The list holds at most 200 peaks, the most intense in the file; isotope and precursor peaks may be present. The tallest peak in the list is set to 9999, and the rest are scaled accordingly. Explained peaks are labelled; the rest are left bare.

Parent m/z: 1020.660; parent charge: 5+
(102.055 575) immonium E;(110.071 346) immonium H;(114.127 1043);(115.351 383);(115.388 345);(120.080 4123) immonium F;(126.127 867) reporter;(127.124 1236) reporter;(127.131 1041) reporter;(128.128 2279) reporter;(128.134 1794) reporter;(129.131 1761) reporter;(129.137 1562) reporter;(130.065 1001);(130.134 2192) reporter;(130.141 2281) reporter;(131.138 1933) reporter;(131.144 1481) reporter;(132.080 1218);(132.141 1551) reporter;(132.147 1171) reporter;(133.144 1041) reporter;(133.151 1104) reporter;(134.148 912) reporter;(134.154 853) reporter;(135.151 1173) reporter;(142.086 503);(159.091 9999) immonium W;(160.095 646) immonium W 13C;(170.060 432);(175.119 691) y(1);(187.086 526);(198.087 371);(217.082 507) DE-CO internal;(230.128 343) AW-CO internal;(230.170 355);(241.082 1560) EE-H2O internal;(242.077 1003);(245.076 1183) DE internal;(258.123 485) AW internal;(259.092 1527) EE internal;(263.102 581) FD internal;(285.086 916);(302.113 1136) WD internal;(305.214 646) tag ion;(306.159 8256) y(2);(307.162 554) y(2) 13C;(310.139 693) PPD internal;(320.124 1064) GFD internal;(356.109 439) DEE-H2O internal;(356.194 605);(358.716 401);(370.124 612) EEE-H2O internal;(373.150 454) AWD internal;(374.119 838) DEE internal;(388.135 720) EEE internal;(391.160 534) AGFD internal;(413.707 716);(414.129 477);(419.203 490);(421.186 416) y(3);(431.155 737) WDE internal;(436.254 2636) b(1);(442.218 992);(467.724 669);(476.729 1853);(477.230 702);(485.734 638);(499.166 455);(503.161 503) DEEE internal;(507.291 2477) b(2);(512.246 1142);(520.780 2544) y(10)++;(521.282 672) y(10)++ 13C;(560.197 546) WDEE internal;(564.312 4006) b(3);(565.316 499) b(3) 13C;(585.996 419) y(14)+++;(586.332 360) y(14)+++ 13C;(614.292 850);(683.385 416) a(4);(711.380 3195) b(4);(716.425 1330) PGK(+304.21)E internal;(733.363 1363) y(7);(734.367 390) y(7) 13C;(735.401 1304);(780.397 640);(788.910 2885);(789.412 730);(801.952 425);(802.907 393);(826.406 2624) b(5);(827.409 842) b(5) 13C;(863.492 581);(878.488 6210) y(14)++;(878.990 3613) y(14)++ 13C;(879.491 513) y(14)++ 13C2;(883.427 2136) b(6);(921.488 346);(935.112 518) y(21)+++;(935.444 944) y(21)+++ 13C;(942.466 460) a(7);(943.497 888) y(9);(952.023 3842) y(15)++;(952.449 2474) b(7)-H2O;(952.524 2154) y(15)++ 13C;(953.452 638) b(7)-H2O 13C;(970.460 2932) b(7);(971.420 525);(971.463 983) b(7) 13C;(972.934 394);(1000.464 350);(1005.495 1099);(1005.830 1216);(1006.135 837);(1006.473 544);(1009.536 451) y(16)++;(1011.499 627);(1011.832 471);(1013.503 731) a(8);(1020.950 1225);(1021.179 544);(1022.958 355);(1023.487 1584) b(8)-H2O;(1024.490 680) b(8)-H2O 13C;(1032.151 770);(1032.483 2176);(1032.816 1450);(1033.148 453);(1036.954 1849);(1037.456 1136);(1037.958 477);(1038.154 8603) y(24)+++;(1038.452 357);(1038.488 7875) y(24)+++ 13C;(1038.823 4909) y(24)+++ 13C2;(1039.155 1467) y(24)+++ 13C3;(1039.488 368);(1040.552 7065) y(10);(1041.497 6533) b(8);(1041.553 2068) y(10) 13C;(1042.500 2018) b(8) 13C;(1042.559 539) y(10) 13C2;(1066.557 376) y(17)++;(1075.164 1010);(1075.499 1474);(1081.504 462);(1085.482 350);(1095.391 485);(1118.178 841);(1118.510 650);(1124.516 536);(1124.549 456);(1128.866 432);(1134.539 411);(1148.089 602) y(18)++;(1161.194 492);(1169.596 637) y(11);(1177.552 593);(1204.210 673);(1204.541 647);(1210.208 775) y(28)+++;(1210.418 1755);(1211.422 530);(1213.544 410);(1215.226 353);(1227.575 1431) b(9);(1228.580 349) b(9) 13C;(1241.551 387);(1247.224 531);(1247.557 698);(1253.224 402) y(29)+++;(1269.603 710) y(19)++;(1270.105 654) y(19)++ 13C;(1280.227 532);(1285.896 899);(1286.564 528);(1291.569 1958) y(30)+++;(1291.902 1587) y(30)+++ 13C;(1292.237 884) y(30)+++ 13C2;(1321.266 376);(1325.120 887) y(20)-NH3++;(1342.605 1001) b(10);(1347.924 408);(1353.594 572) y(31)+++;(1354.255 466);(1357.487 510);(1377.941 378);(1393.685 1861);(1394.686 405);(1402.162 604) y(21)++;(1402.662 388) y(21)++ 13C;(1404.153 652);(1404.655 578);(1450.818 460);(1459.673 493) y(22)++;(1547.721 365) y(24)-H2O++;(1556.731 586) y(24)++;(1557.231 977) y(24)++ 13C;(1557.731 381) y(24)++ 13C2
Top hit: (+304.21)-MAGFDGSAWDEEEEEPPDHQY(+79.97)YNDFPGK(+304.21)EPPLGGVVDMR (confidence 0.70) or (+304.21)-MAGFDGSAWDEEEEEPPDHQYY(+79.97)NDFPGK(+304.21)EPPLGGVVDMR (confidence 0.25)

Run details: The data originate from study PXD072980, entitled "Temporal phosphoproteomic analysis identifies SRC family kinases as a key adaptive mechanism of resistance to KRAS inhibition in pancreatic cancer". Sample: Homo sapiens. Sample details: strain: Panc 04.03; material: pancreatic cancer cells. Digestion protease: trypsin. Instrument: Orbitrap Exploris 480; fragmentation: HCD.